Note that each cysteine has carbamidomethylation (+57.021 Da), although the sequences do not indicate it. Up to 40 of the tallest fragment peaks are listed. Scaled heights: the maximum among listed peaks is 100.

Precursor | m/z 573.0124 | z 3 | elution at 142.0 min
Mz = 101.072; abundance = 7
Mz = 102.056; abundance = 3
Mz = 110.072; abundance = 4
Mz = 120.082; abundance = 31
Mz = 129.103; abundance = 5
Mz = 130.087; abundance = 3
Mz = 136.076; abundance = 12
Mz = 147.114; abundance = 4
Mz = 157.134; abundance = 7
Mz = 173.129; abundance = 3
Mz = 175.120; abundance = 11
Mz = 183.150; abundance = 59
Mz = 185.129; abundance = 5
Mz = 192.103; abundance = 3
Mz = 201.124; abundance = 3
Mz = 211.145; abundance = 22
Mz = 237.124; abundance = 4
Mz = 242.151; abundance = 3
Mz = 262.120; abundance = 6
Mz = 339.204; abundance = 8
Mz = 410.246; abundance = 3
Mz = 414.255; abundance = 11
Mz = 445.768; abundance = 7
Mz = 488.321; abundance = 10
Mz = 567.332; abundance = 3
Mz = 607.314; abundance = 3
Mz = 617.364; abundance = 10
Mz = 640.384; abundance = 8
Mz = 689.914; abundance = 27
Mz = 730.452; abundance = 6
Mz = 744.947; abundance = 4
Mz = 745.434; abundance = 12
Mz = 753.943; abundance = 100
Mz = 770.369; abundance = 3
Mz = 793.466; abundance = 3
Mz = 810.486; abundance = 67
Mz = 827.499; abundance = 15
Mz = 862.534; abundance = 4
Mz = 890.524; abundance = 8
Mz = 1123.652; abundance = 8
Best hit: PLQVRPQAPLELTVR (confident)
Modifications: none
Intensity explained: 81%
Order not fixed by the main ion series: P6-Q7, L12-V14
Matched peaks:
101.07,imm(Q)
102.06,imm(E)
173.13,int(TV-CO)
175.12,y1
183.15,a2
201.12,int(TV)
211.15,b2
242.15,int(LQ)
339.20,b3
410.25,b7(2+)
414.26,y7(2+)
445.77,b8(2+)
488.32,y4
567.33,prec-NH3(3+)
617.36,y5
640.38,y11(2+)
689.91,y12(2+)
730.45,y6
745.43,y13-NH3(2+)
753.94,y13(2+)
810.49,y14(2+)
827.50,y7
862.53,a8
890.52,b8
1123.65,y10

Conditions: The biological material was derived from Homo sapiens. Sample conditions: material: cell line; clinical group: cervical cancer; strain: ME180C13. The digest was prepared with trypsin. Ions fragmented via HCD.